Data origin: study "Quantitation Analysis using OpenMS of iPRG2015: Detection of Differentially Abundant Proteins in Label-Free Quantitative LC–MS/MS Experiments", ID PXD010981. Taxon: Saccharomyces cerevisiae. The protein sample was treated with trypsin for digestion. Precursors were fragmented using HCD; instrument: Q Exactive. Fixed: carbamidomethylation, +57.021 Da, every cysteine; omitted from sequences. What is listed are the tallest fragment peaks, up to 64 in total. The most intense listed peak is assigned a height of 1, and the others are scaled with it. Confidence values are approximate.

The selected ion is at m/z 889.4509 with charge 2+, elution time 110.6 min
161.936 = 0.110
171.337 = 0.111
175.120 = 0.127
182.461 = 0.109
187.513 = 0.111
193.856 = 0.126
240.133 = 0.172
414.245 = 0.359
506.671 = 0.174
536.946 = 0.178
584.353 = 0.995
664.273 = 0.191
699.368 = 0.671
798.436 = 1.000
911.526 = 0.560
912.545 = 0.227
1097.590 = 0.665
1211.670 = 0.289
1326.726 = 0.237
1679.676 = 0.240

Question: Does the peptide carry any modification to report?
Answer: The answer is no.

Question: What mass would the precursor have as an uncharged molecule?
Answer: The neutral mass is 1776.887 Da, from (m/z − 1.00728) × 2.

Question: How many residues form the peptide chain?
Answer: 16 residues long.

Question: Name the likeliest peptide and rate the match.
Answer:
  SGFFQNWLVDGLPAAR [confident]

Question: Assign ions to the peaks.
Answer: 798.44 (y8) | 584.35 (y6) | 699.37 (y7) | 1097.59 (y10) | 911.53 (y9) | 414.25 (y4) | 1211.67 (y11) | 664.27 (b6-17) | 240.13 (PAA internal) | 175.12 (y1)

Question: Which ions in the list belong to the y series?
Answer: y1, y4, y6, y7, y8, y9, y10 and y11.

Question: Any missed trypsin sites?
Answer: Zero missed sites.

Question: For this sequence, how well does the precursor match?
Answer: The mass error is -4.2 ppm, as the calculated m/z is 889.4547.

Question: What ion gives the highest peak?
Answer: That peak, m/z 798.436, is y8: the last 8 residues (VDGLPAAR), charge 1+.